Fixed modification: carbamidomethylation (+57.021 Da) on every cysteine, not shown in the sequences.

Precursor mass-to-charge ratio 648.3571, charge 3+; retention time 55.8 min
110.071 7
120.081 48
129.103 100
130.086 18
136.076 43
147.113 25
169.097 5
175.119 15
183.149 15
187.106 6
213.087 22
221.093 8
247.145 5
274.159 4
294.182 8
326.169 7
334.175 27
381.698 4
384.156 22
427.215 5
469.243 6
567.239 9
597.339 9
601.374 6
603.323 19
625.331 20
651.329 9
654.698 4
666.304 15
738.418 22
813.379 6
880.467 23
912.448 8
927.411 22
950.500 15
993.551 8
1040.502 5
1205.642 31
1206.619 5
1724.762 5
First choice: KYGYILPDITKDELFK [90%]
Molecular formula: C93H143N19O26
Monoisotopic mass: 1942.0452 Da
Precursor error: +2.2 ppm
Bonds covered: 7 of 15
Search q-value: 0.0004
Protein's organism: Homo sapiens
Order taken from the database: K1-I5, P7-D8, T10-K11, D12-L14
Assignments:
120.081,immonium F
129.103,y1-H2O
130.086,y1-NH3
136.076,immonium Y
147.113,y1
213.087,internal PD
221.093,internal YG
274.159,b2-H2O
294.182,y2
326.169,y5++
334.175,internal GYI
381.698,y6-NH3++
384.156,internal YGY
427.215,internal PDIT
597.339,a5
603.323,y10++
625.331,b5
651.329,y5
738.418,b6
880.467,y7
950.500,b8
993.551,y8
1205.642,y10

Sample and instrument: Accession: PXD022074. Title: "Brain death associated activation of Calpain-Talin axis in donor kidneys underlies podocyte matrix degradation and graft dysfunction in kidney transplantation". Sampled organism(s): Homo sapiens. Sample details: run type: fraction series; material: kidney cortex biopsy, pooled; fraction: gel slice 16. Cleavage enzyme: trypsin. The mass spectrometer used for acquisition was Q Exactive HF.